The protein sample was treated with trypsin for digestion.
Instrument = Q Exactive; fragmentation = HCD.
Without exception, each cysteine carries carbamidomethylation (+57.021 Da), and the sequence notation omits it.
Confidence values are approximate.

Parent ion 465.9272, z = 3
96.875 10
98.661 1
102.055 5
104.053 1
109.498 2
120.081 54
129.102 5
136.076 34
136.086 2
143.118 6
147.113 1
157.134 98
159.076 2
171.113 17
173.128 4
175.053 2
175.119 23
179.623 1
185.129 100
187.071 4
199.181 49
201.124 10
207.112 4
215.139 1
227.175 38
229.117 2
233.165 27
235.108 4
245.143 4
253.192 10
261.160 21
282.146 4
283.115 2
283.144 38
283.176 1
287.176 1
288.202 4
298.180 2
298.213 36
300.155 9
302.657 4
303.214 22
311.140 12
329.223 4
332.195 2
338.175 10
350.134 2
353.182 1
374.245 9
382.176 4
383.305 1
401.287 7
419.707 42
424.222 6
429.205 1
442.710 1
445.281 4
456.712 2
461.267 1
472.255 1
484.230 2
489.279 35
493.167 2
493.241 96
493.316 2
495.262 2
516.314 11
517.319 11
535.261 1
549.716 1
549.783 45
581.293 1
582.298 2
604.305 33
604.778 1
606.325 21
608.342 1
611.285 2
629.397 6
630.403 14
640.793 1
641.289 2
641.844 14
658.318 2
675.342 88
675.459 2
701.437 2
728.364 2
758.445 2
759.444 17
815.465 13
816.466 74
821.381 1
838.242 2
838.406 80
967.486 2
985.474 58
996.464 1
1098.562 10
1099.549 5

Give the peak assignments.
y1 at 175.119, y2 at 303.214, y4 at 489.279, y4²⁺ at 245.143, y5 at 604.305, y5²⁺ at 302.657, y6 at 675.342, y6²⁺ at 338.175, y7 at 838.406, y7²⁺ at 419.707, y8 at 985.474, y8²⁺ at 493.241, y9 at 1098.562, y9²⁺ at 549.783, y10²⁺ at 606.325, y11²⁺ at 641.844, b2 at 185.129, b3 at 298.213, y4-NH3 at 472.255, y6-NH3 at 658.318, y7-NH3 at 821.381, y8-H2O²⁺ at 484.230, a2 at 157.134, int(AD-CO) at 159.076, int(AD) at 187.071, int(LL-CO) at 199.181, int(YA-CO) at 207.112, int(LL) at 227.175, int(LF-CO) at 233.165, int(YA) at 235.108, int(LF) at 261.160, int(FY-CO) at 283.144, int(FY) at 311.140, int(YAD) at 350.134, int(LLF) at 374.245, int(FYA) at 382.176, int(LFY) at 424.222, int(ALLF) at 445.281, int(LFYA) at 495.262, immonium E at 102.055, immonium F at 120.081, immonium Y at 136.076

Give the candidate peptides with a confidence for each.
LALLFYADGEKR (99%)

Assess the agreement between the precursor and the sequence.
That is an error of +2.8 ppm, since the calculated m/z is 465.9259.